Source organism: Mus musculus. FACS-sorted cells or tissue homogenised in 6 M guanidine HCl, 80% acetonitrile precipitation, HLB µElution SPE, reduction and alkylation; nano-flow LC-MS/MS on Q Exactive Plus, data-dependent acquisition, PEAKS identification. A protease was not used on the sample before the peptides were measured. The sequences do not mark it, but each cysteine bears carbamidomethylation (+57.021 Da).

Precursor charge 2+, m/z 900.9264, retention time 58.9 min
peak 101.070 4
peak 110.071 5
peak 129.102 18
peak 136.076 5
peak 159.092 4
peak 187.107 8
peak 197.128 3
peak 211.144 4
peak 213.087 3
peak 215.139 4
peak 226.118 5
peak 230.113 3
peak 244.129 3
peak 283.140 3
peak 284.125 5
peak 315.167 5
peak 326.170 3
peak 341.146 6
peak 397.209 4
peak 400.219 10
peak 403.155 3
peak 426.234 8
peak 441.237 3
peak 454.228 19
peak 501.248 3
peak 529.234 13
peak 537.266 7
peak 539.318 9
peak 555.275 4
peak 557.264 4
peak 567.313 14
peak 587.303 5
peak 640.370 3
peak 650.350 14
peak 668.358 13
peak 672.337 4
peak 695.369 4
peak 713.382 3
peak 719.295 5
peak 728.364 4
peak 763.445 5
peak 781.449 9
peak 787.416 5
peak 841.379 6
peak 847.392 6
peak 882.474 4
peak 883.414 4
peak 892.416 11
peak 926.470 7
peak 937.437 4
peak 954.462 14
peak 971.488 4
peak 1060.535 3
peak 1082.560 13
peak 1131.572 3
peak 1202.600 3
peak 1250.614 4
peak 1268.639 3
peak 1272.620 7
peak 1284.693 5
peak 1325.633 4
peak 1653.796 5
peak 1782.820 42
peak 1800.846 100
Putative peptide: QERDPTNIKWGEAGAE
ID confidence: probable, 90%
Molecular formula: C76H117N23O28
Calculated mass: 1799.8438 Da
Explained intensity: 40%
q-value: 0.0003
Measured neutral mass: 1799.838 Da
Order taken from the database: Q1-D4, P5-N7, G11-A15
Peak annotations: 1800.846 prec | 954.462 b8 | 529.234 b4 | 1082.560 b9 | 892.416 prec-NH3++ | 926.470 a8 | 1272.620 y12 | 847.392 y8 | 841.379 b7 | 719.295 y7 | 1653.796 b15 | 159.092 imm. W | 937.437 b8-NH3 | 101.070 a1 | 230.113 a2 | 1268.639 b10